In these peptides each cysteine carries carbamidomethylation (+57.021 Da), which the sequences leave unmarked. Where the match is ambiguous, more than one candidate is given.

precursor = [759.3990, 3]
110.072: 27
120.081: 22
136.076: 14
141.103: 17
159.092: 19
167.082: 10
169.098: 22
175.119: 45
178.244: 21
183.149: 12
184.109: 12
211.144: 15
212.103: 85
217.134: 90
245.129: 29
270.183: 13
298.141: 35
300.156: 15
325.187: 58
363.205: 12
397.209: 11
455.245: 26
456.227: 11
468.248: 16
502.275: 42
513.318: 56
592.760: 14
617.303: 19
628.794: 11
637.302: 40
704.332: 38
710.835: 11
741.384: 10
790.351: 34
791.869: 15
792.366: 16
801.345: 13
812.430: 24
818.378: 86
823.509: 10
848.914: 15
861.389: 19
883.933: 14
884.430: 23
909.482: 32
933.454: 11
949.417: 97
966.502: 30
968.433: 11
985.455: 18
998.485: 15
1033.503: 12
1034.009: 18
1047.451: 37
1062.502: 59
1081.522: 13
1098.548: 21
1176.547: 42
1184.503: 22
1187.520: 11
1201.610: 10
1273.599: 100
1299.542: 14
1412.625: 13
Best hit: QLVMHNDFIIVGPPSDPAGIR [fairly high]
Chemical formula: C102H162N28O29S | Theoretical neutral mass: 2275.1783 Da | Error: -1.4 ppm | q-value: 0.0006 | Precursor neutral mass: 2275.175 Da | Stretches of unproven order: Q1-F8, I10-V11, P14-D16, P17-I20
Assignments: 110.07 -> imm. H, 120.08 -> imm. F, 175.12 -> y1, 455.25 -> y9++, 513.32 -> y5, 812.43 -> y8, 909.48 -> y9, 966.50 -> y10, 968.43 -> b8-NH3, 985.46 -> b8, 1081.52 -> b9-NH3, 1098.55 -> b9
Further peaks fit a co-eluting peptide: LPAEVAIAVLDHGEAPQGMSDR (3+, m/z 759.38): 211.14 -> b2, 790.35 -> y7, 861.39 -> y8, 1047.45 -> y10, 1299.54 -> y12, 1412.63 -> y13

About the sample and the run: The specimen is from Moorella thermoacetica ATCC 39073. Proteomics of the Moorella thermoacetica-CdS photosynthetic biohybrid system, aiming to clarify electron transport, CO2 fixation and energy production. Digestion was done with trypsin. The peptide ions were fragmented by HCD; the mass spectrometer was Orbitrap Fusion Lumos.